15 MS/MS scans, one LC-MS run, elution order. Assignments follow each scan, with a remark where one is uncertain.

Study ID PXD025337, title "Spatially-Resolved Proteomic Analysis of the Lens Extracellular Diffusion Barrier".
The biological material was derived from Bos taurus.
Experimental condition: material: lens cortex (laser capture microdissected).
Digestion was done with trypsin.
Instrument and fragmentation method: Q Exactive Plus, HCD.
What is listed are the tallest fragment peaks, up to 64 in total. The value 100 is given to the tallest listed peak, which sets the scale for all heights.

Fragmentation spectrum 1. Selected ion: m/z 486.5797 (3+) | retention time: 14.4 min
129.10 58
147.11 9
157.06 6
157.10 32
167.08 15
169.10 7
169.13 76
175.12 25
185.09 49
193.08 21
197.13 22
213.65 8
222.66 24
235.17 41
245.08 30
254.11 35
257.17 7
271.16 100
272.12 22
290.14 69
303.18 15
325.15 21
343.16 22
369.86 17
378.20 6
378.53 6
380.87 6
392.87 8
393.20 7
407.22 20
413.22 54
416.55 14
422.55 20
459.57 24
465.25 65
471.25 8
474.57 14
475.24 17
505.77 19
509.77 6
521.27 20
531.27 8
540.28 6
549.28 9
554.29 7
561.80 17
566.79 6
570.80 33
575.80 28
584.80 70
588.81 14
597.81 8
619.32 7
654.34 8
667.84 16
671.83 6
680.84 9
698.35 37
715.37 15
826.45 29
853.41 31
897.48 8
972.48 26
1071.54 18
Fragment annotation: 193.08 = y2 +SS, 290.14 = y3 +P, 680.84 = y13++, 197.13 = b2 +PV, 698.35 = b6, 826.45 = b7 +K, 505.77 = b9++ +PS, 549.28 = b10++ +S, 584.80 = b11++ +A, 272.12 = y3-H2O, 343.16 = y4-H2O, 671.83 = y13-H2O++, 540.28 = b10-H2O++, 575.80 = b11-H2O++, 667.84 = b13-H2O++, 169.13 = a2
Plausible peptides:
#1 PVSREEKPSSAPSS: 99%
Cleavage: one end was not made by the enzyme

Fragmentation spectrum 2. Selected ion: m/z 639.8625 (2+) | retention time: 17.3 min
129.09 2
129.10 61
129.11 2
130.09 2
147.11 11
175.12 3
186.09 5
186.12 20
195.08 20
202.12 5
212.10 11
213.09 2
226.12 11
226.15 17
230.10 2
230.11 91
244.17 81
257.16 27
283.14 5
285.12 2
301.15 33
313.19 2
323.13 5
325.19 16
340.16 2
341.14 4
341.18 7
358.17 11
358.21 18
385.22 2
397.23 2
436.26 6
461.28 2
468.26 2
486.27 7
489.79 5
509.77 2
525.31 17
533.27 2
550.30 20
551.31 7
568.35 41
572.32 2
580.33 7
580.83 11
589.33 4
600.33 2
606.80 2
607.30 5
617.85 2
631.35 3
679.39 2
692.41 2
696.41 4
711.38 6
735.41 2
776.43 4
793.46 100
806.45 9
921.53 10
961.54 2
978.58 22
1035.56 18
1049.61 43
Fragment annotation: 147.11 = y1 +K, 244.17 = y2 +P, 358.21 = y3 +N, 568.35 = y5 +PL, 696.41 = y6 +Q, 793.46 = y7 +P, 397.23 = y7++, 461.28 = y8++ +K, 978.58 = y9 +G, 489.79 = y9++, 1049.61 = y10 +A, 525.31 = y10++, 589.33 = y11++ +Q, 230.11 = b2 +TQ, 301.15 = b3 +A, 358.17 = b4 +G, 486.27 = b5 +K, 711.38 = b7 +PQ, 1035.56 = b10 +PLN, 129.10 = y1-H2O, 130.09 = y1-NH3, 226.15 = y2-H2O, 341.18 = y3-NH3, 776.43 = y7-NH3, 961.54 = y9-NH3, 580.83 = y11-NH3++, 212.10 = b2-H2O, 213.09 = b2-NH3, 283.14 = b3-H2O, 340.16 = b4-H2O, 341.14 = b4-NH3, 468.26 = b5-H2O, 509.77 = b10-NH3++, 202.12 = a2, 631.35 = prec-NH3++, 186.12 = int GK, 226.12 = int PQ, 257.16 = int AGK, 325.19 = int PLN, 385.22 = int QAGK, 436.26 = int PQPL, 550.30 = int PQPLN
Plausible peptides:
#1 TQAGKPQPLNPK: 99%
Cleavage: one end was not made by the enzyme

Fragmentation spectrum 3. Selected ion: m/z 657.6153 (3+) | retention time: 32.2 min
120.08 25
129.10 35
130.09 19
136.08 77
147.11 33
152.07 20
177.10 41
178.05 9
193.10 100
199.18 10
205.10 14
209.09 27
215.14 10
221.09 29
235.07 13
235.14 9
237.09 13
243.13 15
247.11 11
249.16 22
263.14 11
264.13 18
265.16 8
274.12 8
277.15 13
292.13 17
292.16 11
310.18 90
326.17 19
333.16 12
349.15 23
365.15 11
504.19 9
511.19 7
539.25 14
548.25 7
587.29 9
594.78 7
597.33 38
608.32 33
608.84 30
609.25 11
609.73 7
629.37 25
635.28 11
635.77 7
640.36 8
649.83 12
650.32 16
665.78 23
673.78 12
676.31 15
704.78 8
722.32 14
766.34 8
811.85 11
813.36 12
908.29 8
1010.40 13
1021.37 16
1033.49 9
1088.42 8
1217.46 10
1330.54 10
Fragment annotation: none
Plausible peptides: no peptide assigned

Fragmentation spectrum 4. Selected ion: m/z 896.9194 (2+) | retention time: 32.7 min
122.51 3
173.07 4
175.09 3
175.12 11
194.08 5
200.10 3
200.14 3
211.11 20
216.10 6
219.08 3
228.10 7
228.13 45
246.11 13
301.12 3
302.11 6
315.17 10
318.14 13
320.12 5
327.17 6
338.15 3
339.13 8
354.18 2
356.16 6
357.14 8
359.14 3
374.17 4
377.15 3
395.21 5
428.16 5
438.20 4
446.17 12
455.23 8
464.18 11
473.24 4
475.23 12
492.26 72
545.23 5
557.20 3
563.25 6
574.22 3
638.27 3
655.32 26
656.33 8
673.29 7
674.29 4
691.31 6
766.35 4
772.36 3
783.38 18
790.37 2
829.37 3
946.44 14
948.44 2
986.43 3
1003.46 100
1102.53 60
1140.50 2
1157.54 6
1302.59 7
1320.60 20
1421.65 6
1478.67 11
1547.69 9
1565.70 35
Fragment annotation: 175.12 = y1 +R, 395.21 = y3 +GY, 492.26 = y4 +P, 655.32 = y5 +Y, 783.38 = y6 +Q, 946.44 = y7 +Y, 1003.46 = y8 +G, 1102.53 = y9 +V, 1320.60 = y10 +W(+31.99), 1421.65 = y11 +T, 1478.67 = y12 +G, 1565.70 = y13 +S, 228.13 = b2 +VQ, 315.17 = b3 +S, 473.24 = b5 +GT, 691.31 = b6 +W(+31.99), 790.37 = b7 +V, 475.23 = y4-NH3, 766.35 = y6-NH3, 986.43 = y8-NH3, 1547.69 = y13-H2O, 211.11 = b2-NH3, 354.18 = b4-H2O, 455.23 = b5-H2O, 673.29 = b6-H2O, 772.36 = b7-H2O, 200.14 = a2, 216.10 = int QS, 228.10 = int SGT-H2O, 246.11 = int SGT, 302.11 = int TW(+31.99)-H2O, 318.14 = int W(+31.99)V, 320.12 = int TW(+31.99), 359.14 = int GTW(+31.99)-H2O, 374.17 = int QSGT, 377.15 = int GTW(+31.99), 464.18 = int SGTW(+31.99)
Plausible peptides:
#1 VQSGTW(+31.99)VGYQYPGYR: 90%

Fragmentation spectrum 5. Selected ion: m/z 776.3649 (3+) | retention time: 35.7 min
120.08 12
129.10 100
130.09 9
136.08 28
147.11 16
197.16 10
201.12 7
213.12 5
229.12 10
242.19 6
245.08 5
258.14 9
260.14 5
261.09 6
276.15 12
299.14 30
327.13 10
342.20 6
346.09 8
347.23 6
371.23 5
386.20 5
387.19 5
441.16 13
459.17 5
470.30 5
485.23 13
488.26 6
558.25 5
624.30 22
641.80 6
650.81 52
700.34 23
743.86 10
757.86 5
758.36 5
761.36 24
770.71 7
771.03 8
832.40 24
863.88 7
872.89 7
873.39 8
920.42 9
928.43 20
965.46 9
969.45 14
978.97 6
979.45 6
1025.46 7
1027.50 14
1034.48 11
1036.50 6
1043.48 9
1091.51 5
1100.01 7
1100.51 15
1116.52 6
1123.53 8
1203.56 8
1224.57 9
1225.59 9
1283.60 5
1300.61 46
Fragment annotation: 147.11 = y1 +K, 276.15 = y2 +E, 624.30 = y5 +GYQ, 761.36 = y6 +H, 832.40 = y7 +A, 969.45 = y8 +H, 485.23 = y8++, 1116.52 = y9 +F, 1203.56 = y10 +S, 1300.61 = y11 +P, 650.81 = y11++, 700.34 = y12++ +V, 757.86 = y13++ +D, 863.88 = y15++ +D(-18.01)D, 920.42 = y16++ +I, 1034.48 = y18++ +EV, 1100.01 = y19++ +M, 260.14 = b2 +KM, 488.26 = b4 +EV, 129.10 = y1-H2O, 130.09 = y1-NH3, 258.14 = y2-H2O, 386.20 = y3-H2O, 387.19 = y3-NH3, 641.80 = y11-H2O++, 1025.46 = y18-H2O++, 201.12 = int EV-CO, 229.12 = int EV, 261.09 = int ME, 342.20 = int EVI, 441.16 = int ID(-18.01)DD, 120.08 = imm. F, 136.08 = imm. Y, 758.36 = y13++ isotope, 1100.51 = y19++ isotope
Plausible peptides:
#1 KMEVID(-18.01)DDVPSFHAHGYQEK: 40%
#2 KMEVIDD(-18.01)DVPSFHAHGYQEK: 40%
#3 KMEVIDDD(-18.01)VPSFHAHGYQEK: 5%

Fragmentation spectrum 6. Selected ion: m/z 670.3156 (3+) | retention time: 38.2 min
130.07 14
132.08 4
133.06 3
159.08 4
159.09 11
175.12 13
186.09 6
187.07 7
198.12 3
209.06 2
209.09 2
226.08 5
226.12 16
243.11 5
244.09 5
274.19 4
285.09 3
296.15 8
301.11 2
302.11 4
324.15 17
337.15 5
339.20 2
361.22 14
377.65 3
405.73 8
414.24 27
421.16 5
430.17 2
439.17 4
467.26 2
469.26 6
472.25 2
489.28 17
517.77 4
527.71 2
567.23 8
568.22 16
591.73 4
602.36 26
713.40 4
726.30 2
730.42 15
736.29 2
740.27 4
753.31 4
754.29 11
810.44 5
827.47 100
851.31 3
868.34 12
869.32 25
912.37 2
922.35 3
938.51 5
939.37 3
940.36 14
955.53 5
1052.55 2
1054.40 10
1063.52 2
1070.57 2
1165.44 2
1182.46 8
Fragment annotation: 175.12 = y1 +R, 274.19 = y2 +V, 361.22 = y3 +S, 489.28 = y4 +Q, 602.36 = y5 +L, 730.42 = y6 +Q, 827.47 = y7 +P, 414.24 = y7++, 955.53 = y8 +Q, 324.15 = b2 +HW, 439.17 = b3 +N(+0.98), 568.22 = b4 +E, 754.29 = b5 +W, 377.65 = b5++, 869.32 = b6 +D, 940.36 = b7 +A, 1054.40 = b8 +N, 527.71 = b8++, 1182.46 = b9 +Q, 591.73 = b9++, 472.25 = y4-NH3, 713.40 = y6-NH3, 810.44 = y7-NH3, 405.73 = y7-NH3++, 938.51 = y8-NH3, 469.26 = y8-H2O++, 1052.55 = y9-NH3, 421.16 = b3-H2O, 736.29 = b5-H2O, 851.31 = b6-H2O, 922.35 = b7-H2O, 1165.44 = b9-NH3, 296.15 = a2, 726.30 = a5, 912.37 = a7, 159.08 = int DA-CO, 186.09 = int AN, 187.07 = int DA, 198.12 = int QP-CO, 226.12 = int QP, 243.11 = int NQ, 301.11 = int DAN, 302.11 = int WN(+0.98), 339.20 = int PQL, 467.26 = int QPQL, 159.09 = imm. W
Plausible peptides:
#1 HWN(+0.98)EWDANQPQLQSVR: 99%

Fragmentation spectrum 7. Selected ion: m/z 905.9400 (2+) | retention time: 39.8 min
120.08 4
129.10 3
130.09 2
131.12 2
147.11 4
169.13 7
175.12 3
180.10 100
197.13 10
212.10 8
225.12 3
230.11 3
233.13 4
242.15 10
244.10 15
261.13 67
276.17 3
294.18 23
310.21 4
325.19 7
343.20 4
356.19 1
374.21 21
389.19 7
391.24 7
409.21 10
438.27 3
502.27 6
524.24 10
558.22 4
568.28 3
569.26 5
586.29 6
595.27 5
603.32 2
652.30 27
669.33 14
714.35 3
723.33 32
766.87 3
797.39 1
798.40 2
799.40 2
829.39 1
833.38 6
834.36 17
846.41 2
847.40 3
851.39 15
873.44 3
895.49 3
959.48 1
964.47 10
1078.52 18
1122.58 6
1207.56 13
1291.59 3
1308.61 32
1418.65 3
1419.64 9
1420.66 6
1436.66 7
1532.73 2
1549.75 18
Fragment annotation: 147.11 = y1 +K, 294.18 = y2 +F, 409.21 = y3 +D, 524.24 = y4 +D, 595.27 = y5 +A, 652.30 = y6 +G, 723.33 = y7 +A, 851.39 = y8 +Q, 964.47 = y9 +I, 1078.52 = y10 +N, 1207.56 = y11 +E, 1308.61 = y12 +T, 1436.66 = y13 +Q, 1549.75 = y14 +L, 261.13 = b2 +LM(+15.99), 374.21 = b3 +L, 502.27 = b4 +Q, 603.32 = b5 +T, 846.41 = b7 +EN, 959.48 = b8 +I, 129.10 = y1-H2O, 130.09 = y1-NH3, 276.17 = y2-H2O, 833.38 = y8-H2O, 834.36 = y8-NH3, 1291.59 = y12-NH3, 1418.65 = y13-H2O, 1419.64 = y13-NH3, 1532.73 = y14-NH3, 766.87 = y14-NH3++, 197.13 = b2-CH4SO, 310.21 = b3-CH4SO, 438.27 = b4-CH4SO, 586.29 = b5-NH3, 714.35 = b6-H2O, 895.49 = b8-CH4SO, 233.13 = a2, 873.44 = prec-CH4SO++, 212.10 = int QT-H2O, 230.11 = int QT, 242.15 = int LQ, 325.19 = int LQT-H2O, 343.20 = int LQT, 356.19 = int NIQ, 389.19 = int M(+15.99)LQ, 120.08 = imm. F, 847.40 = b7 isotope
Plausible peptides:
#1 LM(+15.99)LQTENIQAGADDFK at M+1: 99%

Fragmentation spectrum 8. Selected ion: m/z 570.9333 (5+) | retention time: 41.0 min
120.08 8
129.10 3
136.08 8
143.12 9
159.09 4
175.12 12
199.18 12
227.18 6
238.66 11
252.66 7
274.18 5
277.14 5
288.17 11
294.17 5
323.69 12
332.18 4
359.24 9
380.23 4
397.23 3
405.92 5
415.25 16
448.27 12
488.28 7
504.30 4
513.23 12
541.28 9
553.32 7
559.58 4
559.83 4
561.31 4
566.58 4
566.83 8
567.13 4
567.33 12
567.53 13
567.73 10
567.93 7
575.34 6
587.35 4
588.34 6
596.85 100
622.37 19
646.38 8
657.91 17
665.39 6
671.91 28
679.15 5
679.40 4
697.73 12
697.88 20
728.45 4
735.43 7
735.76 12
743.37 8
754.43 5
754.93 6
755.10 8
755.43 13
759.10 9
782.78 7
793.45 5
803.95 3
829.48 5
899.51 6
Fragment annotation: 175.12 = y1 +R, 359.24 = y3 +LA, 488.28 = y4 +E, 587.35 = y5 +V, 596.85 = y10++, 697.88 = y12++ +SD, 754.43 = y13++ +L, 803.95 = y14++ +V, 697.73 = y18+++, 735.43 = y19+++ +I, 759.10 = y20+++ +A, 782.78 = y21+++ +A, 294.17 = b2 +HR, 504.30 = b4 +PL, 252.66 = b4++, 575.34 = b5 +A, 288.17 = b5++, 646.38 = b6 +A, 323.69 = b6++, 380.23 = b7++ +I, 622.37 = b11++, 415.25 = b11+++, 671.91 = b12++ +V, 448.27 = b12+++, 728.45 = b13++ +L, 829.48 = b15++ +SD, 553.32 = b15+++, 755.10 = b20+++, 588.34 = y10-NH3++, 277.14 = b2-NH3, 567.13 = prec-H2O^5, 567.33 = prec-NH3^5, 567.53 = prec-NH3^5 isotope, 567.73 = prec-NH3^5 2nd isotope, 567.93 = prec-NH3^5 3rd isotope, 735.76 = y19+++ isotope, 754.93 = y13++ isotope, 755.43 = b20+++ isotope
Plausible peptides:
#1 HRPLAAITRVQVLSDHRLAQVELAR at M+1: 99%

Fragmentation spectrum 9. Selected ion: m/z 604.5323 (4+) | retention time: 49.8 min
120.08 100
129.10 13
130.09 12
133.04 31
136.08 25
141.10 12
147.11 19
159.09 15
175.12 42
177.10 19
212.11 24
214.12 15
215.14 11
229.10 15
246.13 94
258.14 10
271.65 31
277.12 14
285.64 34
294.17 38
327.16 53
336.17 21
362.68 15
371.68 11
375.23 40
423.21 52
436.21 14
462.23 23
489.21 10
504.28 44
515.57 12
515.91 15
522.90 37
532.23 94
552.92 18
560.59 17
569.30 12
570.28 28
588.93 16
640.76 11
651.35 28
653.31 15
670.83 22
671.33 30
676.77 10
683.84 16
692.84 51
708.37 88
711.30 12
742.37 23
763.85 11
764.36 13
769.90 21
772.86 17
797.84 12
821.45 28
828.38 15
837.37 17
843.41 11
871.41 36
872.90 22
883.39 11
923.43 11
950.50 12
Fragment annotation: none
Plausible peptides: unknown

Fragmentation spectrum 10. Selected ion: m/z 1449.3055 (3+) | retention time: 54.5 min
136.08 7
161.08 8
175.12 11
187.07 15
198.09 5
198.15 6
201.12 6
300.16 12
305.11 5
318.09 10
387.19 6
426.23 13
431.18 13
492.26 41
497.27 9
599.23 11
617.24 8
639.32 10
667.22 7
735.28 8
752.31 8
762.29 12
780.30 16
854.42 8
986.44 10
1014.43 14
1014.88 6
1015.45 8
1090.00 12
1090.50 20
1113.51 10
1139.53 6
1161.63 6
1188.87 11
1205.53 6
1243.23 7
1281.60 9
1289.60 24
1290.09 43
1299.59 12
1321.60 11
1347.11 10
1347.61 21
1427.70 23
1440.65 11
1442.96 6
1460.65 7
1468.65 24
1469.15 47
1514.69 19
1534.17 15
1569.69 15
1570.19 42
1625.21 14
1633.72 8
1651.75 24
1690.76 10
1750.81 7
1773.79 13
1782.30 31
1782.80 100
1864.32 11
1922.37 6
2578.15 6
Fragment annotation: 175.12 = y1 +R, 492.26 = y4 +PGY, 639.32 = y5 +F, 854.42 = y7 +SQ, 1113.51 = y9 +VC(+57.02), 1299.59 = y10 +W, 1514.69 = y13 +SGA, 1651.75 = y14 +H, 1750.81 = y15 +V, 1090.00 = y19++, 1139.53 = y20++ +V, 2578.15 = y23 +GNE, 1289.60 = y23++, 1347.11 = y24++ +D, 1468.65 = y26++ +GW, 1534.17 = y27++ +M, 1569.69 = y28++ +A, 1633.72 = y29++ +Q, 1782.30 = y32++ +PSL, 187.07 = b2 +GE, 300.16 = b3 +L, 387.19 = b4 +S, 617.24 = b6 +DD, 780.30 = b7 +Y, 1205.53 = b11, 161.08 = y2-NH3++, 1281.60 = y10-H2O, 1625.21 = y29-NH3++, 1773.79 = y32-NH3++, 599.23 = b6-H2O, 762.29 = b7-H2O, 752.31 = a7, 201.12 = int LS, 318.09 = int SDD, 426.23 = int PSLQ, 431.18 = int LSDD, 497.27 = int PSLQA, 136.08 = imm. Y, 1090.50 = y19++ isotope, 1290.09 = y23++ isotope, 1347.61 = y24++ isotope, 1469.15 = y26++ isotope, 1570.19 = y28++ isotope, 1782.80 = y32++ isotope
Plausible peptides:
#1 GELSDDYPSLQAMGWDGNEVGSFHVHSGAWVC(+57.02)SQFPGYR at M+3: 45%
#2 GELSDDYPSLQAMGWDGN(+0.98)EVGSFHVHSGAWVC(+57.02)SQFPGYR at M+2: 35%
#3 GELSDDYPSLQ(+0.98)AMGWDGNEVGSFHVHSGAWVC(+57.02)SQFPGYR at M+2: 20%

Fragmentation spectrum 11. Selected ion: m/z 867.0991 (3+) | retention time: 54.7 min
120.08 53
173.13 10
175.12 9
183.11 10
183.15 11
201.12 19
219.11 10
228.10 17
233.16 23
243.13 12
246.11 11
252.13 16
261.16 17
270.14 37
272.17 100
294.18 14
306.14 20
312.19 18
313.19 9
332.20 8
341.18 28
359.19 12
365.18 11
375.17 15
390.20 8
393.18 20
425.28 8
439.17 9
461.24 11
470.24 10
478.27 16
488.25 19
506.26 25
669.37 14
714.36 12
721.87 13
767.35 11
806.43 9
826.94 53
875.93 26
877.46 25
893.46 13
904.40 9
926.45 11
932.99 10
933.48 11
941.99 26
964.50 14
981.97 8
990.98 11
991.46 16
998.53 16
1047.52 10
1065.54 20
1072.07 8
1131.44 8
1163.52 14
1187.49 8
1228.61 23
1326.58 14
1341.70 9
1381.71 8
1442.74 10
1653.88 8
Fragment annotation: 175.12 = y1 +R, 272.17 = y2 +P, 439.17 = y3 +S(+79.97), 767.35 = y7, 904.40 = y8 +H, 1163.52 = y11 +TAS, 1326.58 = y12 +Y, 875.93 = y16++, 926.45 = y17++ +T, 990.98 = y18++ +E, 1047.52 = y19++ +I, 201.12 = b2 +LS, 359.19 = b4 +SA, 506.26 = b5 +F, 669.37 = y7-H3PO4, 806.43 = y8-H3PO4, 893.46 = y9-H3PO4, 964.50 = y10-H3PO4, 1065.54 = y11-H3PO4, 1228.61 = y12-H3PO4, 1341.70 = y13-H3PO4, 1442.74 = y14-H3PO4, 721.87 = y14-H3PO4++, 826.94 = y16-H3PO4++, 877.46 = y17-H3PO4++, 941.99 = y18-H3PO4++, 981.97 = y18-H2O++, 998.53 = y19-H3PO4++, 183.11 = b2-H2O, 270.14 = b3-H2O, 341.18 = b4-H2O, 488.25 = b5-H2O, 1072.07 = b21-H2O++, 173.13 = a2, 478.27 = a5, 219.11 = int AF, 228.10 = int SSA-H2O, 233.16 = int FI-CO, 243.13 = int IE, 246.11 = int SSA, 261.16 = int FI, 294.18 = int TPI-H2O, 306.14 = int SAF, 312.19 = int TPI, 332.20 = int AFI, 390.20 = int FIE, 393.18 = int SSAF, 425.28 = int PITL, 461.24 = int AFIE, 120.08 = imm. F
Plausible peptides:
#1 LSSAFIETPITLYTASHGASLS(+79.97)PR: 95%

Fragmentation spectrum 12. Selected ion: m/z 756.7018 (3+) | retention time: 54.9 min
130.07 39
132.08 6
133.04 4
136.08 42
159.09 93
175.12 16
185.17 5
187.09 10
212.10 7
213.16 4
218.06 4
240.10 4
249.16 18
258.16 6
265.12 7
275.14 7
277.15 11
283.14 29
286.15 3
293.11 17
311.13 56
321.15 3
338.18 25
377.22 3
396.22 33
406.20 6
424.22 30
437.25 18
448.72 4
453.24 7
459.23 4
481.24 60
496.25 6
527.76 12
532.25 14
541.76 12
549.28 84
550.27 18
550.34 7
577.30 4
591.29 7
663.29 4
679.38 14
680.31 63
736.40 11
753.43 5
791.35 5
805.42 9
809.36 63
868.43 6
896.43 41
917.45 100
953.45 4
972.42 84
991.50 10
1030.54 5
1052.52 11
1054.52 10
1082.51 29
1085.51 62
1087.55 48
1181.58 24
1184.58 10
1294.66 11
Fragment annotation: 175.12 = y1 +R, 549.28 = y4 +PNY, 275.14 = y4++, 680.31 = y5 +M, 809.36 = y6 +E, 972.42 = y7 +Y, 1085.51 = y8 +L, 1184.58 = y9 +V, 338.18 = b3 +SLH, 437.25 = b4 +V, 679.38 = b6 +LE, 736.40 = b7 +G, 896.43 = b8 +C(+57.02), 448.72 = b8++, 1082.51 = b9 +W, 541.76 = b9++, 1181.58 = b10 +V, 591.29 = b10++, 1294.66 = b11 +L, 321.15 = y2-NH3, 532.25 = y4-NH3, 663.29 = y5-NH3, 791.35 = y6-H2O, 868.43 = a8, 1054.52 = a9, 185.17 = int VL-CO, 212.10 = int PN, 213.16 = int VL, 218.06 = int GC(+57.02), 249.16 = int LY-CO, 258.16 = int WV-CO, 265.12 = int YE-CO, 277.15 = int LY, 286.15 = int WV, 293.11 = int YE, 406.20 = int LYE, 133.04 = imm. C(cam), 136.08 = imm. Y, 159.09 = imm. W
Plausible peptides:
#1 SLHVLEGC(+57.02)WVLYEMPNYR at M+2: 99%

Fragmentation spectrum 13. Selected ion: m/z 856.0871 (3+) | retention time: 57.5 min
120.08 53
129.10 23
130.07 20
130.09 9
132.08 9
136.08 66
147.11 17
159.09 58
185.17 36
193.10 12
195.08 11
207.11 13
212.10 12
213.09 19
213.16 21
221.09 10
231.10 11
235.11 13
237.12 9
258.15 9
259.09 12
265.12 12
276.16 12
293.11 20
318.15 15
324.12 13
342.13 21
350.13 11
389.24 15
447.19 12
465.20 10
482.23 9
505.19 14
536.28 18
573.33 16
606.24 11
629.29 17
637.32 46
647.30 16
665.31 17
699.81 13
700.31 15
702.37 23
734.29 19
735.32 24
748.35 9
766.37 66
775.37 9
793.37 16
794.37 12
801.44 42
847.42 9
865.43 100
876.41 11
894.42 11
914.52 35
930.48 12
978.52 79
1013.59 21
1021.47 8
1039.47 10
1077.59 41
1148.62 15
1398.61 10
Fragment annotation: 147.11 = y1 +K, 276.16 = y2 +E, 389.24 = y3 +I, 536.28 = y4 +M(+15.99), 637.32 = y5 +T, 766.37 = y6 +E, 865.43 = y7 +V, 978.52 = y8 +I, 1077.59 = y9 +V, 1148.62 = y10 +A, 235.11 = b2 +FS, 465.20 = b4 +TE, 665.31 = b6 +SI, 793.37 = b7 +Q, 894.42 = b8 +T, 129.10 = y1-H2O, 130.09 = y1-NH3, 258.15 = y2-H2O, 573.33 = y5-CH4SO, 702.37 = y6-CH4SO, 748.35 = y6-H2O, 801.44 = y7-CH4SO, 847.42 = y7-H2O, 914.52 = y8-CH4SO, 1013.59 = y9-CH4SO, 318.15 = b3-H2O, 447.19 = b4-H2O, 647.30 = b6-H2O, 775.37 = b7-H2O, 876.41 = b8-H2O, 1039.47 = b9-H2O, 1398.61 = b12-H2O, 207.11 = a2, 185.17 = int VI-CO, 213.09 = int TE-H2O, 213.16 = int VI, 231.10 = int TE, 237.12 = int TY-CO, 259.09 = int EE, 265.12 = int TY, 293.11 = int YE, 120.08 = imm. F, 136.08 = imm. Y
Plausible peptides:
#1 FSTESIQTYEETAVIVETM(+15.99)IEK at M+2: 99%

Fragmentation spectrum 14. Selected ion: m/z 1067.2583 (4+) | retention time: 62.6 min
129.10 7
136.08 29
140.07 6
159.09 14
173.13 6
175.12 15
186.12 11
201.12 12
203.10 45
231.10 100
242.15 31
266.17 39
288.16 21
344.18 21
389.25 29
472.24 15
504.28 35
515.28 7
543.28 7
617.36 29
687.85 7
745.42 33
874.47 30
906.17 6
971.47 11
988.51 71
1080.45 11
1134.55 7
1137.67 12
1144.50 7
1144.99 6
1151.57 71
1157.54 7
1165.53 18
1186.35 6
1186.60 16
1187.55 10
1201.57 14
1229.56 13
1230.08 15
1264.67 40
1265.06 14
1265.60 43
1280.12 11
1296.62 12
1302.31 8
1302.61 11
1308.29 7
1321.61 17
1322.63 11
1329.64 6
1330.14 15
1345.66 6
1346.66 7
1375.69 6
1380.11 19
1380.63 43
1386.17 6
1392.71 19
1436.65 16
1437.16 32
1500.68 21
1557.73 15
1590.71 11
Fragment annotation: 175.12 = y1 +R, 389.25 = y3 +TL, 504.28 = y4 +D, 617.36 = y5 +I, 745.42 = y6 +Q, 874.47 = y7 +E, 988.51 = y8 +N, 1151.57 = y9 +Y, 1392.71 = y11 +QL, 231.10 = b2 +TE, 344.18 = b3 +L, 472.24 = b4 +Q, 543.28 = b5 +A, 1380.11 = b24++, 1436.65 = b25++ +I, 1500.68 = b26++ +Q, 186.12 = y3-H2O++, 971.47 = y8-NH3, 1134.55 = y9-NH3, 1375.69 = y11-NH3, 203.10 = a2, 515.28 = a5, 242.15 = int LQ, 136.08 = imm. Y, 1380.63 = b24++ isotope, 1437.16 = b25++ isotope
Plausible peptides:
#1 TELQAQTAALEQAIRDAHEC(+57.02)YDDEIQLYNEQIDTLR at M+2: 85%

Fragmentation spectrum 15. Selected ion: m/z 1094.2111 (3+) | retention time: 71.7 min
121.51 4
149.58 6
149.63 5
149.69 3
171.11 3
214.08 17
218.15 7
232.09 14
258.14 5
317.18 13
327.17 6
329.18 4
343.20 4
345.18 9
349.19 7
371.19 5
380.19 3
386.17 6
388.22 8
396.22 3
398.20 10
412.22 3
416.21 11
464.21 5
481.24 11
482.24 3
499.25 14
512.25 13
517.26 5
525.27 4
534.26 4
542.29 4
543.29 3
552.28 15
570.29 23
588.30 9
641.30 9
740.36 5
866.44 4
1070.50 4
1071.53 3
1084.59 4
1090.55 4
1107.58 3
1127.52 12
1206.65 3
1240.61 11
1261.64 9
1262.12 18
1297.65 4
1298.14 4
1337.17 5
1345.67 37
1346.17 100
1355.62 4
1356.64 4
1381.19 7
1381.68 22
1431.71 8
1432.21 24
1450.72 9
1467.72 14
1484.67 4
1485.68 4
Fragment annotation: 218.15 = y2 +AK, 349.19 = y3 +M, 512.25 = y4 +Y, 641.30 = y5 +E, 740.36 = y6 +V, 1070.50 = y9 +GC(+57.02)L, 1127.52 = y10 +G, 1240.61 = y11 +L, 1355.62 = y12 +D, 1484.67 = y13 +E, 1345.67 = y25++, 1381.19 = y26++ +A, 1431.71 = y27++ +T, 232.09 = b3 +SSG, 345.18 = b4 +L, 416.21 = b5 +A, 517.26 = b6 +T, 588.30 = b7 +A, 214.08 = b3-H2O, 327.17 = b4-H2O, 398.20 = b5-H2O, 499.25 = b6-H2O, 570.29 = b7-H2O, 317.18 = a4, 388.22 = a5, 171.11 = int GL, 258.14 = int SGL, 329.18 = int SGLA, 343.20 = int GLAT, 1346.17 = y25++ isotope, 1432.21 = y27++ isotope, 1485.68 = y13 isotope
Plausible peptides:
#1 SSGLATAPAPSLERDLGAVEDLGGC(+57.02)LVEYMAK at M+3: 99%